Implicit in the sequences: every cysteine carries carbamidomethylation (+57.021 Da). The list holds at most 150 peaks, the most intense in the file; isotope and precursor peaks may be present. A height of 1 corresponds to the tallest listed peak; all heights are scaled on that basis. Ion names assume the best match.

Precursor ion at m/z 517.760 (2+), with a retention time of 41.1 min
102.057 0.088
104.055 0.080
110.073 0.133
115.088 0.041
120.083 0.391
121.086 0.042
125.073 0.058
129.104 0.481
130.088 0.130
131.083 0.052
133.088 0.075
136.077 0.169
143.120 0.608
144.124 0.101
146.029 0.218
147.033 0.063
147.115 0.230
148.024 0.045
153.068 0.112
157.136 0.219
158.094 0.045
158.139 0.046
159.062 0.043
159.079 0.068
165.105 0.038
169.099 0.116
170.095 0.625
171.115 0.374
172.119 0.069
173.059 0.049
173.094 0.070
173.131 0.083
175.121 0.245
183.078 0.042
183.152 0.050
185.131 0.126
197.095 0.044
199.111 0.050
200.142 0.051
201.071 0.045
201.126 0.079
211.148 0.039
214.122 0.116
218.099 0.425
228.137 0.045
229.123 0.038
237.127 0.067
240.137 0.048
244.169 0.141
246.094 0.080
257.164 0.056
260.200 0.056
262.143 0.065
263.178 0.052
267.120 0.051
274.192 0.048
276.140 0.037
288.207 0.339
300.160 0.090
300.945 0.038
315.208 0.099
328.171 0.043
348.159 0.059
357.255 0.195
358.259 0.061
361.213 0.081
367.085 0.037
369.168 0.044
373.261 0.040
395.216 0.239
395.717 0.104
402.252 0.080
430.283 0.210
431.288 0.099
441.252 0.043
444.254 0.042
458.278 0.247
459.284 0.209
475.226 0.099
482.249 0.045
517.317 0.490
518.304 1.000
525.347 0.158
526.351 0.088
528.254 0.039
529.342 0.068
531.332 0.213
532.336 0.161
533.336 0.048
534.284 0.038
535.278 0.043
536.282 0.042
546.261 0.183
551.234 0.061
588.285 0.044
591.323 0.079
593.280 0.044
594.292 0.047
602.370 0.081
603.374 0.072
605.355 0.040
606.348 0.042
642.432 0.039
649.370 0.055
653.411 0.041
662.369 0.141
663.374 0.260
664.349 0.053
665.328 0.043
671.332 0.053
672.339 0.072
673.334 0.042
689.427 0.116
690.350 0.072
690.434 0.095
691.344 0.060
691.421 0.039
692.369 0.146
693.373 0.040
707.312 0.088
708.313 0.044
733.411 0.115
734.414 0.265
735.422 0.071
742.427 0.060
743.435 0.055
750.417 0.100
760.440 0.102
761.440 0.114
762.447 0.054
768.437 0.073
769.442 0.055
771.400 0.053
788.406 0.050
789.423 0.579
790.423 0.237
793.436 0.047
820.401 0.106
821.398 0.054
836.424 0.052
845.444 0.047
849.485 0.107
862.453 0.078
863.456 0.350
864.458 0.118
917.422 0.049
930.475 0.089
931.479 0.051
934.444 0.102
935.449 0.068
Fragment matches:
* 147.115 = y1 +K
* 244.169 = y2 +P
* 315.208 = y3 +A
* 444.254 = y4 +E
* 591.323 = y5 +F
* 692.369 = y6 +T
* 789.423 = y7 +P
* 395.216 = y7(2+)
* 246.094 = b2 +NM
* 129.104 = y1-18
* 130.088 = y1-17
* 218.099 = a2
* 348.159 = FEA internal
* 475.226 = PTFE internal
* 546.261 = PTFEA internal
* 102.057 = Imm-E
* 104.055 = Imm-M
* 120.083 = Imm-F
* 121.086 = Imm-F+i
* 395.717 = y7(2+)+i
* 693.373 = y6+i
* 790.423 = y7+i
ID: NMPTFEAPK
Confidence: 99%
Monoisotopic mass: 1033.4903 Da
Bond coverage: 7 of 8
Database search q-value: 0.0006
Protein: Tyrosine--tRNA ligase (tyrS, A0AAW9JQI6)
Protein positions: 341-349
Order not fixed by the main ion series: N1-M2
Apparently also in the isolation window: AVEAGFPSVR [z=2] - b2 171.115, y1 175.121, y2 274.192, b3 300.160, y4 458.278, y6 662.369, y7 733.411, y8 862.453

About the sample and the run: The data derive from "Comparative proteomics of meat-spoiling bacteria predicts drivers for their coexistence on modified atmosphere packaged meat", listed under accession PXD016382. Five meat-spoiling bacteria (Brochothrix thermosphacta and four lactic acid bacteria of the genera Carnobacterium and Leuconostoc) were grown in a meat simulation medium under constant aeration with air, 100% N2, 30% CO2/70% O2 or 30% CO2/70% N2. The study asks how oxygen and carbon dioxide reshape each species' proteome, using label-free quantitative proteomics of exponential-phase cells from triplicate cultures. Sample conditions: material: bacterial cells; medium: meat simulation medium; time: exponential growth phase. The protease here was trypsin. The mass spectrometer used was Q Exactive HF-X, with HCD as the fragmentation method.